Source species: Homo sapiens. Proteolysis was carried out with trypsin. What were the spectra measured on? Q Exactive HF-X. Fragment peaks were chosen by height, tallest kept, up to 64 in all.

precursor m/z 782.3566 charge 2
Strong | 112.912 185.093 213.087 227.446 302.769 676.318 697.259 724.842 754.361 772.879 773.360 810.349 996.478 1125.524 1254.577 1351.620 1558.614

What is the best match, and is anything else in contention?
DPPEEEIPFC[+45.9877]TLK (99%)

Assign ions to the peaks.
y6 754.361, y8 996.478, y9 1125.524, y10 1254.577, y11 1351.620, y11++ 676.318, y12++ 724.842, b2 213.087, b6 697.259, b7 810.349, a2 185.093, prec-H2O++ 773.360

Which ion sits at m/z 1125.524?
m/z 1125.524 = y9; the last 9 residues (EEIPFCTLK), charge 1+.

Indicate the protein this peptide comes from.
Ubiquitin-like modifier-activating enzyme 6 (UBA6, A0AVT1), residues 616 to 628.